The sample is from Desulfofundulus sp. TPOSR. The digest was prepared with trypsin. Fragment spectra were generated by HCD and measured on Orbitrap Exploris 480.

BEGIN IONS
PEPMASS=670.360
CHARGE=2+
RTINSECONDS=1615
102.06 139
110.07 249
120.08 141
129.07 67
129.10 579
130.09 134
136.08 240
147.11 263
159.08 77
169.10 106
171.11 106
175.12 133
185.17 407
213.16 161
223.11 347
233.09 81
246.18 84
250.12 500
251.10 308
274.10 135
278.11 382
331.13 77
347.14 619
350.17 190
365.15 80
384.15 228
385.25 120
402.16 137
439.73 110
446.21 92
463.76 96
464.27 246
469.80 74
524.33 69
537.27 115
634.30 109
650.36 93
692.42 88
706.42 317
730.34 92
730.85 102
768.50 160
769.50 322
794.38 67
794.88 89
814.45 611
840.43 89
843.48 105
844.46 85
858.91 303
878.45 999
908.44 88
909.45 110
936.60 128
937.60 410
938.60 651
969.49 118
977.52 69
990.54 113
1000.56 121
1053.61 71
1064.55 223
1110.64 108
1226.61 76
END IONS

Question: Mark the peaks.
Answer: 110.07 (imm(H)) | 120.08 (imm(F)) | 129.10 (y1-H2O) | 130.09 (y1-NH3) | 136.08 (imm(Y)) | 147.11 (y1) | 223.11 (a2) | 233.09 (b2-H2O) | 246.18 (y2) | 251.10 (b2) | 350.17 (b3) | 634.30 (b5) | 706.42 (y6) | 843.48 (y7) | 990.54 (y8)

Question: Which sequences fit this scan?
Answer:
#1 SYVFHPYSLVK, probability 99%